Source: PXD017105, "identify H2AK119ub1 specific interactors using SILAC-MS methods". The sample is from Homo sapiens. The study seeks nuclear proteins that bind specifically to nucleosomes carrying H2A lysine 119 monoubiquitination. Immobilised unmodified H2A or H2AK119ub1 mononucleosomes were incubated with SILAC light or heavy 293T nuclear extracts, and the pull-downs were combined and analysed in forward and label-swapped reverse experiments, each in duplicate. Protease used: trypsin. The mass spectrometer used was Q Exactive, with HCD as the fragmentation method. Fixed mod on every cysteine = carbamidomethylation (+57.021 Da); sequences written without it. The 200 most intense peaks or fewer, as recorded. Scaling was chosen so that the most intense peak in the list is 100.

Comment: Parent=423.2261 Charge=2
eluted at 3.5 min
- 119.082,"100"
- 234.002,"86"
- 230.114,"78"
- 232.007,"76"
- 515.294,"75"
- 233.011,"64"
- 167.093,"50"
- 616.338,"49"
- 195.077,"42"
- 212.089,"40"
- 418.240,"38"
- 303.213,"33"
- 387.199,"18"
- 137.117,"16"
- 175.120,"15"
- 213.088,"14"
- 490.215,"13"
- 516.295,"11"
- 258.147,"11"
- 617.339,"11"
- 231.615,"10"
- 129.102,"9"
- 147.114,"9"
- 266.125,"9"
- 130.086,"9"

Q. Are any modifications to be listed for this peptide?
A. Yes. Present: deamidation on N5.

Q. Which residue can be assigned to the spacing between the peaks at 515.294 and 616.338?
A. A residue mass of 101.048, that of threonine (T), matches the observed gap of 101.044.

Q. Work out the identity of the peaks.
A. 129.10: y(1)-18, 130.09: y(1)-17, 147.11: y(1), 213.09: b(2)-17, 230.11: b(2), 258.15: y(4)^2+, 303.21: y(2), 418.24: y(3), 515.29: y(4), 516.30: y(4) isotope, 616.34: y(5), 617.34: y(5) isotope

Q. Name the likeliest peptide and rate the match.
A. TQTPN[Deamidated]RK
Reliability: 0.99